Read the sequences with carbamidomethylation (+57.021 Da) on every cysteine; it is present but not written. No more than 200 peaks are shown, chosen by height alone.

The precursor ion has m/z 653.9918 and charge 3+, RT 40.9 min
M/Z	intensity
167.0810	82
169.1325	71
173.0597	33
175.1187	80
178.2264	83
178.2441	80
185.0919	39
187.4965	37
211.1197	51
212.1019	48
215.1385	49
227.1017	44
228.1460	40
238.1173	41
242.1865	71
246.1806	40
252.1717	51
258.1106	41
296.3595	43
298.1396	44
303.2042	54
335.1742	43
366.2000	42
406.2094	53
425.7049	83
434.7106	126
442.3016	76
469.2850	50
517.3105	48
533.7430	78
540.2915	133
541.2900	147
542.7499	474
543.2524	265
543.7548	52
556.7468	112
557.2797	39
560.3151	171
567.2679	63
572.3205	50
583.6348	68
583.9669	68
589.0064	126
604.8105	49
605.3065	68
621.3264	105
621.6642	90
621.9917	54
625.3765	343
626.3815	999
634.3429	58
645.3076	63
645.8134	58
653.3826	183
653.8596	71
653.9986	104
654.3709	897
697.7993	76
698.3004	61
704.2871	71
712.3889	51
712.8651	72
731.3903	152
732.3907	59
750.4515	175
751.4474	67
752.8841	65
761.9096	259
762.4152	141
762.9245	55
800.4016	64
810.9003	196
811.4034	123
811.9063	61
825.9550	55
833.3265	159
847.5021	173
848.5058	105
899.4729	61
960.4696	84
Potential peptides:
#1 LKVIRS[Phospho]ADVS[Phospho]PTTEGVK [0.90]
Formula: C78H140N22O32P2
Calculated monoisotopic mass: 1958.9479 Da
Precursor mass error: +2.9 ppm
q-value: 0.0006
Order not shown by the fragments: L1-K2, V3-A7, D8-S10, T12-E14, V16-K17
Assigned peaks: b2 (242.1865), y2 (246.1806), y3 (303.2042), y7^2+ (366.2000), y10^2+ (556.7468), precursor-98^3+ (621.3264), precursor-98^3+ M+1 (621.6642), y6 (634.3429), y7 (731.3903), y7 M+1 (732.3907), y15-98^2+ (810.9003), y15-98^2+ M+1 (811.4034), y15-98^2+ M+2 (811.9063), y9-98 (899.4729)

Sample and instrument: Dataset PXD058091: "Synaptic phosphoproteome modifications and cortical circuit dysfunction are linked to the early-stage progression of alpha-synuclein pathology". Sampled organism(s): Mus musculus. Sample conditions: strain: C57; material: sensorimotor cortex homogenate; treatment: monomeric alpha-synuclein (control); time: 3 months post-injection; extract: phosphopeptide enrichment (PolyMAC). Proteins were subjected to digestion with trypsin. Instrument: Orbitrap Fusion Lumos (fragmentation by HCD).